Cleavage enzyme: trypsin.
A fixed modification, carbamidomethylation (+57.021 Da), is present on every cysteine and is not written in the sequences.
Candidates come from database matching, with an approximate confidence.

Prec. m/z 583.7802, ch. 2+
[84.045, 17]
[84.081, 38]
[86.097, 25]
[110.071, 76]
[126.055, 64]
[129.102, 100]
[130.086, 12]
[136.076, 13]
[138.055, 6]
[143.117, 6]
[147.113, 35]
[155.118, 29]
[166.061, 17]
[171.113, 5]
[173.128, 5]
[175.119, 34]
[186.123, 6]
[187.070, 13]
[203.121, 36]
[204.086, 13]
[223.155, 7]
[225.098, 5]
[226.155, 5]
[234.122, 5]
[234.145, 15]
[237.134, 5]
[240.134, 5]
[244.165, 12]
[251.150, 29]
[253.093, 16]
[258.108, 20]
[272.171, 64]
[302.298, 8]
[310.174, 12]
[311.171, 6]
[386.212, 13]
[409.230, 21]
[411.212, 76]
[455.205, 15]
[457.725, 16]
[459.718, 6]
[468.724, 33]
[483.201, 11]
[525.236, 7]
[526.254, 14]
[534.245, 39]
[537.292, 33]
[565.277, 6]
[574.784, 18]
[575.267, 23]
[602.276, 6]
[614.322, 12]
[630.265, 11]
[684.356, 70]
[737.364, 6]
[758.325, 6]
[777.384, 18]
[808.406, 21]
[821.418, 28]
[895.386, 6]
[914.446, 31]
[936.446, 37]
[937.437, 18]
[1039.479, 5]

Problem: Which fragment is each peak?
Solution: 411.212 y6(2+) | 110.071 imm. H | 684.356 y5 | 272.171 y2 | 534.245 y8(2+) | 936.446 y7 | 203.121 a2 | 175.119 y1 | 537.292 y4 | 468.724 y7(2+) | 821.418 y6 | 575.267 precursor-NH3(2+) | 409.230 y3 | 84.045 imm. Q-NH3 | 253.093 internal DH | 455.205 a4 | 630.265 b5 | 483.201 b4 | 525.236 y8-H2O(2+) | 602.276 a5 | 758.325 b6 | 459.718 y7-H2O(2+) | 895.386 b7 | 225.098 internal DH-CO

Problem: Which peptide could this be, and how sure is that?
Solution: VMDHFQHPR 0.99

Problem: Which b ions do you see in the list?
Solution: b4, b5, b6 and b7.

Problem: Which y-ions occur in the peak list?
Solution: y1, y2, y3, y4, y5, y6, y7 and y8.